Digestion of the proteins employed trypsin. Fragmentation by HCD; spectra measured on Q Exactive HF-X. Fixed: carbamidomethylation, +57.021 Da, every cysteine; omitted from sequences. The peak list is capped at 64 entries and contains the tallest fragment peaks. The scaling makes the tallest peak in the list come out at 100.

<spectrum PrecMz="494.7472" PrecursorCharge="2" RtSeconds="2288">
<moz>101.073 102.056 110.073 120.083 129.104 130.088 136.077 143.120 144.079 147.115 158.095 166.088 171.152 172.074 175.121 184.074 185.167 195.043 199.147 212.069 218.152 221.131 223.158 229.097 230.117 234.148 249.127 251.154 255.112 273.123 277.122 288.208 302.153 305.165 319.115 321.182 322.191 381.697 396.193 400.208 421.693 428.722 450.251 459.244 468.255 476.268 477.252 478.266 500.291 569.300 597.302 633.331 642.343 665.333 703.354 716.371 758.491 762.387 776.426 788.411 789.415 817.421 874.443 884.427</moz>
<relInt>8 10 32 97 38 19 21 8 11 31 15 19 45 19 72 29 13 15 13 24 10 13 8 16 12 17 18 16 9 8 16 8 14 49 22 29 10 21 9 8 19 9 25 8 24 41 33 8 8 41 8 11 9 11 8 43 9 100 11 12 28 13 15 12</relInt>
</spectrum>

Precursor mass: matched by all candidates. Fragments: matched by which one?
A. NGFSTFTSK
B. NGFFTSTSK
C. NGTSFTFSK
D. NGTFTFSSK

Option D. Matched b and y ions per candidate: 5 for A, 5 for B, 7 for C and 9 for D.

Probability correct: 99%
Fragment ions: 147.115 (y1), 234.148 (y2), 321.182 (y3), 468.255 (y4), 569.300 (y5), 716.371 (y6), 817.421 (y7), 874.443 (y8), 172.074 (b2), 273.123 (b3), 129.104 (y1-H2O), 130.088 (y1-NH3), 400.208 (y7-H2O++), 428.722 (y8-H2O++), 255.112 (b3-H2O), 144.079 (a2), 120.083 (immonium F)